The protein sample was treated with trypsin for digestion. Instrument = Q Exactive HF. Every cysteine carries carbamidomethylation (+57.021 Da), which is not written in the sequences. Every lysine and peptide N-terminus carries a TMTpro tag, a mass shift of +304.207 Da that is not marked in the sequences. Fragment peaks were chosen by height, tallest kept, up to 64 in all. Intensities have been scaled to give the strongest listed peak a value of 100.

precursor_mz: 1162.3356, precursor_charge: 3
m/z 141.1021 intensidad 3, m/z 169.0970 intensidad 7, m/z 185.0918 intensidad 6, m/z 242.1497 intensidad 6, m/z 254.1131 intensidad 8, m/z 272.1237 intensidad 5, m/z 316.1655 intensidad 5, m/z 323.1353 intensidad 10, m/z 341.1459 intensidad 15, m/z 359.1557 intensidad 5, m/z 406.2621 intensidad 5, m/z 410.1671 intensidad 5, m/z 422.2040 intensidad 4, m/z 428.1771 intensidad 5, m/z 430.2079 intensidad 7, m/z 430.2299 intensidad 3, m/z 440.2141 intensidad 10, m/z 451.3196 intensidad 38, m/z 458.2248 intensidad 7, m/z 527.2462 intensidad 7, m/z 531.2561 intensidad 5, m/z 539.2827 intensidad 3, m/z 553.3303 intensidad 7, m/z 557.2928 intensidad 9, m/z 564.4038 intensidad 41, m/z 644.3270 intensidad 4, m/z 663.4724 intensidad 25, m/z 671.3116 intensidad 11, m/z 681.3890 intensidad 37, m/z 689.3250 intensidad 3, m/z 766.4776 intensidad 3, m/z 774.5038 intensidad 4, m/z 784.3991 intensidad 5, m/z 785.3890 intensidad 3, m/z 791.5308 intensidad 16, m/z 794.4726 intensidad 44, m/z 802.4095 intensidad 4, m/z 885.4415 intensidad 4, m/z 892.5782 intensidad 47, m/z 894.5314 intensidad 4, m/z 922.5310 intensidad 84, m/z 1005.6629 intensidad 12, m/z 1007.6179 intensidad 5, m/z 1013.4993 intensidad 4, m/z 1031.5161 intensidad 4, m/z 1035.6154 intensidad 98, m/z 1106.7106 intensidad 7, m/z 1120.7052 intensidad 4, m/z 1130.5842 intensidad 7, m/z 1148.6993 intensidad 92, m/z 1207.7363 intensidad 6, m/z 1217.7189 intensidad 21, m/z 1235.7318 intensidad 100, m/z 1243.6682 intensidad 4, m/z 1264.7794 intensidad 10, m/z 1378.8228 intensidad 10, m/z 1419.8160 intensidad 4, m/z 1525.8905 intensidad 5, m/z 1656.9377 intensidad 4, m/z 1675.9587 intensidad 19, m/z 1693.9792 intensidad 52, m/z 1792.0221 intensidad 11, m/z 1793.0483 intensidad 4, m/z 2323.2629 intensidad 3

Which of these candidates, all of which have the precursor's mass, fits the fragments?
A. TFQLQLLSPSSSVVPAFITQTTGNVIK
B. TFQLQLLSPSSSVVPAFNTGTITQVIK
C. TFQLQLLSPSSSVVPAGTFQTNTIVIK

B

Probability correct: 99%
Assigned peaks: 141.1021 -> int PA-CO, 169.0970 -> int PA, 185.0918 -> int SP, 242.1497 -> int QL, 254.1131 -> int SPS-H2O, 272.1237 -> int SPS, 316.1655 -> int PAF, 359.1557 -> int SPSS, 406.2621 -> b1, 430.2079 -> int PAFN, 451.3196 -> y1, 458.2248 -> int PSSSV, 531.2561 -> int PAFNT, 553.3303 -> b2, 557.2928 -> int PSSSVV, 564.4038 -> y2, 663.4724 -> y3, 681.3890 -> b3, 766.4776 -> a4, 774.5038 -> y4-NH3, 791.5308 -> y4, 794.4726 -> b4, 892.5782 -> y5, 894.5314 -> a5, 922.5310 -> b5, 1005.6629 -> y6, 1007.6179 -> a6, 1035.6154 -> b6, 1106.7106 -> y7, 1120.7052 -> a7, 1148.6993 -> b7, 1207.7363 -> a8, 1217.7189 -> b8-H2O, 1235.7318 -> b8, 1264.7794 -> y9, 1378.8228 -> y10, 1419.8160 -> b10, 1525.8905 -> y11, 1675.9587 -> y13-H2O, 1693.9792 -> y13, 1792.0221 -> b14, 1793.0483 -> y14